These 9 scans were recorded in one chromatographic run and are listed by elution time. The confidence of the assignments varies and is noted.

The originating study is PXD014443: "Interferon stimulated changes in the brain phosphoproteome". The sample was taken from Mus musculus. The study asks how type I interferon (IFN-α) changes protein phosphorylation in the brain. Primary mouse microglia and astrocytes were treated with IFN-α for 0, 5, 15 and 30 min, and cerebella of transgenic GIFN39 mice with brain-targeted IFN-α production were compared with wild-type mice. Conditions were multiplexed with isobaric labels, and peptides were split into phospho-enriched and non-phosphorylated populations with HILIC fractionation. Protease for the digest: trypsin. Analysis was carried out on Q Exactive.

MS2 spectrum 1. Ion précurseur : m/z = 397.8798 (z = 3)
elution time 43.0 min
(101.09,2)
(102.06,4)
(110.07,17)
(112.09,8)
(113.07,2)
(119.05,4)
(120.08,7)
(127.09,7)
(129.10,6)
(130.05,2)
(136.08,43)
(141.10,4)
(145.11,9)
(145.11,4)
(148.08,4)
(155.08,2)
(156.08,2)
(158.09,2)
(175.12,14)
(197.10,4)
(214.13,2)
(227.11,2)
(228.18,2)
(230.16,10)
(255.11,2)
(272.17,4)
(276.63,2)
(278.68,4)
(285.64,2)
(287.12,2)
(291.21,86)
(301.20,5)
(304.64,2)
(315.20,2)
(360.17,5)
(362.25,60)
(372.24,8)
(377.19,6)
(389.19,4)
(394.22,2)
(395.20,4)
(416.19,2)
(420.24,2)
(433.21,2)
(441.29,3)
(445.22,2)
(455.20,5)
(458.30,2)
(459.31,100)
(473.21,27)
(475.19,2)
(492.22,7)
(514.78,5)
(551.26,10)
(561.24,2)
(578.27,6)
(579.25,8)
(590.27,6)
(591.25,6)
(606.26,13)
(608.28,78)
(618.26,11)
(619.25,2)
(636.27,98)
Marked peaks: none made
Best match: not identified
Neutral mass: 1190.618 Da

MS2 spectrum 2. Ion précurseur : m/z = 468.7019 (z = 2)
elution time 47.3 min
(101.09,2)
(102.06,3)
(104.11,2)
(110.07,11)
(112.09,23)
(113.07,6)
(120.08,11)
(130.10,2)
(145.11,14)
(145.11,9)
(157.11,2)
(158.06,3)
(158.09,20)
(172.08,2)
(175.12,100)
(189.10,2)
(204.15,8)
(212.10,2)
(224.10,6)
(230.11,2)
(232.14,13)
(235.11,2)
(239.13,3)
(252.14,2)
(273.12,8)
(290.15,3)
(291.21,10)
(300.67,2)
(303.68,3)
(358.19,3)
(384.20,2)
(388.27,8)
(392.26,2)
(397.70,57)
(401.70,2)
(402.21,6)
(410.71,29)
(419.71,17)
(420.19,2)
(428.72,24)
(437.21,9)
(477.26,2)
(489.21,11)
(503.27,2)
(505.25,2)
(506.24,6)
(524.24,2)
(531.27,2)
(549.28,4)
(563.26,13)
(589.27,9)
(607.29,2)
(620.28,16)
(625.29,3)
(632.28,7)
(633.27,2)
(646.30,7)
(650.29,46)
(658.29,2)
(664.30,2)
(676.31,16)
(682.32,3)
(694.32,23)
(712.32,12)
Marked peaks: none made
Best match: unidentified
Neutral mass: 935.389 Da

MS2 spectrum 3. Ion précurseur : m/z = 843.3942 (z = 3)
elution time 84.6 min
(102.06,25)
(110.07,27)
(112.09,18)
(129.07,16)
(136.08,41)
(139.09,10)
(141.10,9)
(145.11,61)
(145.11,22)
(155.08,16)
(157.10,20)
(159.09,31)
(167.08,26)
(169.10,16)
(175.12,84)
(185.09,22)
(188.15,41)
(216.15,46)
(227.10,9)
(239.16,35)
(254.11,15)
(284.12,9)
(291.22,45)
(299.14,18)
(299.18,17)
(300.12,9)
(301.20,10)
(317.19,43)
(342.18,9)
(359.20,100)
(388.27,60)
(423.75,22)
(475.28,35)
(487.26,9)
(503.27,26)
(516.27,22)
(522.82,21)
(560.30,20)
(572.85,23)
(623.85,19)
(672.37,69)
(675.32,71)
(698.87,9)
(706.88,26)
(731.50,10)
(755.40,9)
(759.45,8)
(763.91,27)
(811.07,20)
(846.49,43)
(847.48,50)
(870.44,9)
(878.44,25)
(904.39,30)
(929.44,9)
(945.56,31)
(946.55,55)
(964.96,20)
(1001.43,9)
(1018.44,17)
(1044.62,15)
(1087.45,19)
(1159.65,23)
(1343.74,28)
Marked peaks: none made
Best match: none found
Neutral mass: 2527.161 Da

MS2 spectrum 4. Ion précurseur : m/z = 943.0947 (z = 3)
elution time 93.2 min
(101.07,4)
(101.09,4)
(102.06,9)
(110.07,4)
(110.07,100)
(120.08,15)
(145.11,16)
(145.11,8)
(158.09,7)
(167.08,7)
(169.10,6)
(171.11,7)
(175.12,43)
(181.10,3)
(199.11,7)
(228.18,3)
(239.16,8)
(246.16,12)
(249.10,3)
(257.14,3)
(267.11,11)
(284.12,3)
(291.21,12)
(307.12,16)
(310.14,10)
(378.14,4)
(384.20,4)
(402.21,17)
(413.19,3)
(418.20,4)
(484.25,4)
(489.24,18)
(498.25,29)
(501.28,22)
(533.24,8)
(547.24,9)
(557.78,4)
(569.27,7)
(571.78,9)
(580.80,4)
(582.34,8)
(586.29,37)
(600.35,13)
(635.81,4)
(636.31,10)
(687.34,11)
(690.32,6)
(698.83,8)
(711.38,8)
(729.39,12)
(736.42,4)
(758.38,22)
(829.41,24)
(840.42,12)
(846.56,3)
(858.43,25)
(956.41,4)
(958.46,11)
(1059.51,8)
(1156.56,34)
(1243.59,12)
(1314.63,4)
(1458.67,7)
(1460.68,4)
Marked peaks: none made
Best match: no reliable match
Neutral mass: 2826.262 Da

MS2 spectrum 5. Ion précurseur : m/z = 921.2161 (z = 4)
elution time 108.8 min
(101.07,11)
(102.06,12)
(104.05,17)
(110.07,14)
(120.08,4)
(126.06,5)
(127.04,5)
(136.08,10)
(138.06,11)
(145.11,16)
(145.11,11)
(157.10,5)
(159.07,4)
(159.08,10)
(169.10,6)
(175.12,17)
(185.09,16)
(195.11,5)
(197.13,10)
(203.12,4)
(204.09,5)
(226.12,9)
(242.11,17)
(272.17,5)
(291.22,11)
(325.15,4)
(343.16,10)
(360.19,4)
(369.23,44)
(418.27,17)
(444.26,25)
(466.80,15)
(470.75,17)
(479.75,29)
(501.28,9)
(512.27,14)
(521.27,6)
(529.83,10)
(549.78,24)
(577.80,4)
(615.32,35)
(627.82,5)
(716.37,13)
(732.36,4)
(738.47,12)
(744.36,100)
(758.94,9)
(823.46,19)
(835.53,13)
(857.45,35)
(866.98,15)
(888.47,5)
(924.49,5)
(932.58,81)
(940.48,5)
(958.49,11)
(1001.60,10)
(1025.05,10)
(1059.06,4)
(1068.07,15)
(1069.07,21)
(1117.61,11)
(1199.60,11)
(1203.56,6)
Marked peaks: none made
Best match: unidentified
Neutral mass: 3680.835 Da

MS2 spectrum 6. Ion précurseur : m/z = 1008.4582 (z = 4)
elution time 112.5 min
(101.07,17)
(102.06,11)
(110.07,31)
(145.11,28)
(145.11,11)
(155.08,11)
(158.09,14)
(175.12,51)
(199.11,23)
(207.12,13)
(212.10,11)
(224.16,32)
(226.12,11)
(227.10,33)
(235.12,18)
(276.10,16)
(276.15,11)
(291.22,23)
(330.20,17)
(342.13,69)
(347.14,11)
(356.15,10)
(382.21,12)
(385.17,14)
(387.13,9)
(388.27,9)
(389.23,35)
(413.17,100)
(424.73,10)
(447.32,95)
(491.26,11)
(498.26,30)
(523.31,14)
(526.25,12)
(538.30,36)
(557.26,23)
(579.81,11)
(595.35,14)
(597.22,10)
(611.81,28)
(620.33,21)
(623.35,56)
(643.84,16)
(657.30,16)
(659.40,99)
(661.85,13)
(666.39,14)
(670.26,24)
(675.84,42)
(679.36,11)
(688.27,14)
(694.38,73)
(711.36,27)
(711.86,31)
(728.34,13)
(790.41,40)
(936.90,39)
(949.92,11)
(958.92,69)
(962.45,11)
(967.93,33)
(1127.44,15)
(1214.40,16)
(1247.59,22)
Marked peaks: none made
Best match: no confident match
Neutral mass: 4029.804 Da

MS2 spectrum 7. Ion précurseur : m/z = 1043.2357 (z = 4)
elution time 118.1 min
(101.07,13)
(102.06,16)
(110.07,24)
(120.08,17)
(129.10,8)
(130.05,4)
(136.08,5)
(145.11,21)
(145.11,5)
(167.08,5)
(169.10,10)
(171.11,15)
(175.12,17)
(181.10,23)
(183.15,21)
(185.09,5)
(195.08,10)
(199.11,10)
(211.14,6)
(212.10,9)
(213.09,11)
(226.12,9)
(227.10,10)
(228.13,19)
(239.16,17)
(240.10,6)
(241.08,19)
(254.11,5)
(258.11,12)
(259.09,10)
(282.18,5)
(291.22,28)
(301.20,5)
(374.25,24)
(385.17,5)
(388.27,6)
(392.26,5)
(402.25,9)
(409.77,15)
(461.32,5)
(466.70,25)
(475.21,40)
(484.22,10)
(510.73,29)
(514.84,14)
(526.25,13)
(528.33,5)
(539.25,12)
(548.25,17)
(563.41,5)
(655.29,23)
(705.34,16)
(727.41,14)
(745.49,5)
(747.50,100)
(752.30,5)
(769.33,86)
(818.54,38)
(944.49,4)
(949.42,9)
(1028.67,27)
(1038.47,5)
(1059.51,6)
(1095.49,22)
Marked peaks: none made
Best match: none found
Neutral mass: 4168.914 Da

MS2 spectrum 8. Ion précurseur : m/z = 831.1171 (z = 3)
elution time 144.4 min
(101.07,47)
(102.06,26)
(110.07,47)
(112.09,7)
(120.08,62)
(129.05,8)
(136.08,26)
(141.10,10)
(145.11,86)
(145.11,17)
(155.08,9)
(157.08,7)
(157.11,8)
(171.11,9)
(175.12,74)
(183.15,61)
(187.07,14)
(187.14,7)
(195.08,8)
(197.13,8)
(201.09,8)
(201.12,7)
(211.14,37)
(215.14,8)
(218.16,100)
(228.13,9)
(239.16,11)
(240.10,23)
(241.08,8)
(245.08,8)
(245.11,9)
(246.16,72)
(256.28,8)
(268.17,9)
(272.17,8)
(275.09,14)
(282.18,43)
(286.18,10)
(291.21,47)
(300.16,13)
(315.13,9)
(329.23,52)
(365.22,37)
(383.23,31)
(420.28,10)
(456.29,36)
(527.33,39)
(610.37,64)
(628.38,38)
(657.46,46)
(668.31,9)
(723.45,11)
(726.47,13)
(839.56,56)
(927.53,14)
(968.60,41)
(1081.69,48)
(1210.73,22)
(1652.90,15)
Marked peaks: none made
Best match: no confident match
Neutral mass: 2490.329 Da

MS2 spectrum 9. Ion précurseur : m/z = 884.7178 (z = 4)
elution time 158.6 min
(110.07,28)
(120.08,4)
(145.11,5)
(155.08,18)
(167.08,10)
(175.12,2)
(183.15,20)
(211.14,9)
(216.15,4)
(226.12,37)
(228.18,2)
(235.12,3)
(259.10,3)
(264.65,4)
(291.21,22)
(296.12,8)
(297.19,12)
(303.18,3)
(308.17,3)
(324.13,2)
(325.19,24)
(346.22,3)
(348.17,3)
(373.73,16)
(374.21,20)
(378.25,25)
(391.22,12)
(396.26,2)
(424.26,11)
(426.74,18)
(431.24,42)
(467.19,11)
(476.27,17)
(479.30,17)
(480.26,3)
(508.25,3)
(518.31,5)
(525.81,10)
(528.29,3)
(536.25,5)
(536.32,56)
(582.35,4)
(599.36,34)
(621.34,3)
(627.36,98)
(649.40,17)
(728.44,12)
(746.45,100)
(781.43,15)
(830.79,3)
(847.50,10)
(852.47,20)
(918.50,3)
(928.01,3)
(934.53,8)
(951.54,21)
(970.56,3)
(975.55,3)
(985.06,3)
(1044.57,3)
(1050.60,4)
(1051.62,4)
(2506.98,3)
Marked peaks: none made
Best match: no reliable match
Neutral mass: 3534.842 Da